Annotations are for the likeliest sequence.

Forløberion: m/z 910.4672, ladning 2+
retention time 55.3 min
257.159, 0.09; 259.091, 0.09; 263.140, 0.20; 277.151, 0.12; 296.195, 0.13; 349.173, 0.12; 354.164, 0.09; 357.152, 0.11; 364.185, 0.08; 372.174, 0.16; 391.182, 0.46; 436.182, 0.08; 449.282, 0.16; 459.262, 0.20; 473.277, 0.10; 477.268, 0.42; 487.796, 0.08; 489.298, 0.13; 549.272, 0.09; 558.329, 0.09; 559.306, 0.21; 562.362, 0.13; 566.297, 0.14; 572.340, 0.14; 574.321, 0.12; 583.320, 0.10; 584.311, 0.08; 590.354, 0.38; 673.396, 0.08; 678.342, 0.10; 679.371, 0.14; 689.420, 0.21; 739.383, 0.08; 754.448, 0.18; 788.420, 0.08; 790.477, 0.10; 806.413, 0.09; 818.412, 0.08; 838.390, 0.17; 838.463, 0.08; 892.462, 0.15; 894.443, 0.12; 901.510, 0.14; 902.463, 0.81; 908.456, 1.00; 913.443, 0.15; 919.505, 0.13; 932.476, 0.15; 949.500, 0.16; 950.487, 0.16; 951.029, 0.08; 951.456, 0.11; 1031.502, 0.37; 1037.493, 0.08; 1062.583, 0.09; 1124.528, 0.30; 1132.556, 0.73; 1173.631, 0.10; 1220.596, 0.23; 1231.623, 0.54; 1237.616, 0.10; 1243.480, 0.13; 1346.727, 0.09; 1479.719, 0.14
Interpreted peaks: 391.182 y3, 566.297 b5-NH3, 583.320 b5, 679.371 b6-NH3, 1037.493 y8, 1124.528 y9, 1220.596 y10-NH3, 1237.616 y10, 1479.719 y12
Peptide matches:
  ILNNQLSSLM[+15.9949]WIDEK (good, 90%)
Modifications: oxidation on M10
Elemental formula: C80H130N20O26S
Calculated mass: 1818.9186 Da
Backbone bonds with an ion: 5 of 14
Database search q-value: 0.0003
Neutral mass: 1818.920 Da

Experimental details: organism=Arabidopsis thaliana. Conditions of this sample: extract: IgG bead affinity purification, in-gel tryptic digest. Cleavage enzyme: trypsin. Spectra from maXis.